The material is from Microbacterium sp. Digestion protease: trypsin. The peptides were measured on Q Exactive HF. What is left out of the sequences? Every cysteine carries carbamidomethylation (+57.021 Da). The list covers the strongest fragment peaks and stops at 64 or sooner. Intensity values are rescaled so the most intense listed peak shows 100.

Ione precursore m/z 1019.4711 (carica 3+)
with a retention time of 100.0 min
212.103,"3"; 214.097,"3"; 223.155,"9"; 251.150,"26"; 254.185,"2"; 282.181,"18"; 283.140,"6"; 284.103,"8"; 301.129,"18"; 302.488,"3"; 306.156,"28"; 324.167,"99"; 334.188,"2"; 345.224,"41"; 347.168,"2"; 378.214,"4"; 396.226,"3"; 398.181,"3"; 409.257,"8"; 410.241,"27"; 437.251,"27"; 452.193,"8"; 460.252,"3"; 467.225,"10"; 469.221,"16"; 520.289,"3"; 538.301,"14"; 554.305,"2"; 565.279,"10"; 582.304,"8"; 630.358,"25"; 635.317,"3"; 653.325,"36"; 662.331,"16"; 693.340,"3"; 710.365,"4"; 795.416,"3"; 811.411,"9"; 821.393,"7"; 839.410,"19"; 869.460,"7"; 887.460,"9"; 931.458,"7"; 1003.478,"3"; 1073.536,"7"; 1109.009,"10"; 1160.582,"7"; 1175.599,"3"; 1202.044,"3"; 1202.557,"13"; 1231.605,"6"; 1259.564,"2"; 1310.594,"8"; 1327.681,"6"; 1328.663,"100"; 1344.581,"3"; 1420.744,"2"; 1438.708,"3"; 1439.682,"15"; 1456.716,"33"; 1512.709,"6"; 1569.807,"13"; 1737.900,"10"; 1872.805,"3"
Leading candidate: SVHLTDWPDEAQ(deam)FPAADEIRDAMDAVR - 75%; alternatively SVHLTDWPDEAQFPAADEIRDAMDAVR at M+1 - 5%; alternatively something unlisted - 20%
Measured neutral mass: 3055.391 Da
Annotation (first sequence):
212.103,"3" (unassigned); 214.097,"3" (unassigned); 223.155,"9" (int HL-CO); 251.150,"26" (int HL); 254.185,"2" (unassigned); 282.181,"18" (unassigned); 283.140,"6" (unassigned); 284.103,"8" (unassigned); 301.129,"18" (unassigned); 302.488,"3" (unassigned); 306.156,"28" (b3-H2O); 324.167,"99" (b3); 334.188,"2" (unassigned); 345.224,"41" (y3); 347.168,"2" (unassigned); 378.214,"4" (unassigned); 396.226,"3" (unassigned); 398.181,"3" (unassigned); 409.257,"8" (a4); 410.241,"27" (unassigned); 437.251,"27" (b4); 452.193,"8" (unassigned); 460.252,"3" (y4); 467.225,"10" (y8^2+); 469.221,"16" (unassigned); 520.289,"3" (b5-H2O); 538.301,"14" (b5); 554.305,"2" (unassigned); 565.279,"10" (unassigned); 582.304,"8" (unassigned); 630.358,"25" (unassigned); 635.317,"3" (b6-H2O); 653.325,"36" (b6); 662.331,"16" (y6); 693.340,"3" (unassigned); 710.365,"4" (unassigned); 795.416,"3" (unassigned); 811.411,"9" (a7); 821.393,"7" (b7-H2O); 839.410,"19" (b7); 869.460,"7" (unassigned); 887.460,"9" (unassigned); 931.458,"7" (unassigned); 1003.478,"3" (y18^2+); 1073.536,"7" (unassigned); 1109.009,"10" (unassigned); 1160.582,"7" (unassigned); 1175.599,"3" (y10); 1202.044,"3" (unassigned); 1202.557,"13" (y21^2+); 1231.605,"6" (unassigned); 1259.564,"2" (unassigned); 1310.594,"8" (y23^2+); 1327.681,"6" (unassigned); 1328.663,"100" (unassigned); 1344.581,"3" (unassigned); 1420.744,"2" (unassigned); 1438.708,"3" (unassigned); 1439.682,"15" (unassigned); 1456.716,"33" (unassigned); 1512.709,"6" (y14-NH3); 1569.807,"13" (unassigned); 1737.900,"10" (unassigned); 1872.805,"3" (unassigned)